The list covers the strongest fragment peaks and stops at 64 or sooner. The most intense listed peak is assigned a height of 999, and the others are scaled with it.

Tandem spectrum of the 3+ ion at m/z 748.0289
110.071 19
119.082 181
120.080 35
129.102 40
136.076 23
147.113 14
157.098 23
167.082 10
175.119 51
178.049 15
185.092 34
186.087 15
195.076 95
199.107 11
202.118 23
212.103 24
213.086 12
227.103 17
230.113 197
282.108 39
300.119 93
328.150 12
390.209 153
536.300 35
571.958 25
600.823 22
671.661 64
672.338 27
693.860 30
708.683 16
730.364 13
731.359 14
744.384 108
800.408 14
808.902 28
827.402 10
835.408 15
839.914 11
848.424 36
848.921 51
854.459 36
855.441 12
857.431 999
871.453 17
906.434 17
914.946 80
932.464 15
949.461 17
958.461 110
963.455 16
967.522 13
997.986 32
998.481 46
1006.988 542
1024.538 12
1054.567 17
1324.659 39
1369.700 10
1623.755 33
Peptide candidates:
1) TQPSDPETWESLPRLDSQR - near certain, 99%
Precursor mass error: -0.6 ppm | Neutral mass: 2241.065 Da
Peak labels:
- internal PS-28, 157.098
- internal PS-18, 167.082
- y1, 175.119
- internal PS, 185.092
- internal PE-28, 199.107
- a2, 202.118
- b2-18, 212.103
- b2-17, 213.086
- internal PE, 227.103
- b2, 230.113
- internal PSD-18, 282.108
- internal PSD, 300.119
- internal PET, 328.150
- y3, 390.209
- y9^2, 536.300
- y10^2, 600.823
- y17^3, 671.661
- y11^2, 693.860
- y12^2, 744.384
- y13^2, 808.902
- y14-18^2, 848.424
- y14-17^2, 848.921
- y14^2, 857.431
- y15-17^2, 906.434
- y15^2, 914.946
- y16-18^2, 949.461
- y16^2, 958.461
- y17-18^2, 997.986
- y17-17^2, 998.481
- y17^2, 1006.988
- y9-17, 1054.567

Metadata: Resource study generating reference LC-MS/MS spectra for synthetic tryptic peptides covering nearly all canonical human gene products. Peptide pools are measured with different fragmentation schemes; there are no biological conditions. Fragmentation by HCD. The peptides are synthetic standards.